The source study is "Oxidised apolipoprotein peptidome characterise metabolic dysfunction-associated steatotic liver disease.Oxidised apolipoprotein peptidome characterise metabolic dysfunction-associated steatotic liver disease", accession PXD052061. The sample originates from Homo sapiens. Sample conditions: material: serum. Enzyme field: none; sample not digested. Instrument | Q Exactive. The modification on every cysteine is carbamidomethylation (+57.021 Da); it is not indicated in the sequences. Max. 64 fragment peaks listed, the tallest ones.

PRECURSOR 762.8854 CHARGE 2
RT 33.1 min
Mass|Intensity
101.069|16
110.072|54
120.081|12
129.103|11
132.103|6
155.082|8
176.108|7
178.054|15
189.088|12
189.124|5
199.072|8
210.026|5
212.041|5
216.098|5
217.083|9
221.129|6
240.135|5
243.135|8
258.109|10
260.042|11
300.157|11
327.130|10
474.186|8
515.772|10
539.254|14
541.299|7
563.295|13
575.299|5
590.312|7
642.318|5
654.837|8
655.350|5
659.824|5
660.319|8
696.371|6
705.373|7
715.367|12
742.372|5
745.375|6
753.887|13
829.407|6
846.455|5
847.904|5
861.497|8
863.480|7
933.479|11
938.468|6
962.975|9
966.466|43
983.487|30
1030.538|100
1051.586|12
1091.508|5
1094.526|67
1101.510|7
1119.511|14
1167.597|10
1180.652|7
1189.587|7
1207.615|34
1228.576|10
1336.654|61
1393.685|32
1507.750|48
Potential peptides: {"DTQEKLNHQLEGL": 0.99}
Modifications: none
Chemical formula: C64H105N19O24
Calculated monoisotopic mass: 1523.7580 Da
Mass error: -1.1 ppm
Cleavages seen: 11 of 12
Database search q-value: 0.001
Residues the ladder does not order: K5-L6
Peak annotations: y(1) = 132.103, y(2) = 189.124, y(6) = 696.371, y(9) = 1051.586, y(10) = 1180.652, y(12)++ = 705.373, b(2) = 217.083, b(4) = 474.186, b(6) = 715.367, b(7) = 829.407, b(8) = 966.466, b(9) = 1094.526, b(10) = 1207.615, b(11) = 1336.654, b(12) = 1393.685, y(3)-H2O = 300.157, y(5)-H2O = 541.299, b(2)-H2O = 199.072, b(3)-H2O = 327.130, b(9)-NH3++ = 539.254, b(10)-H2O = 1189.587, b(11)-H2O++ = 659.824, b(11)-NH3++ = 660.319, a(2) = 189.088, a(8) = 938.468, precursor-H2O++ = 753.887, int(LE) = 243.135, int(QE) = 258.109, imm. H = 110.072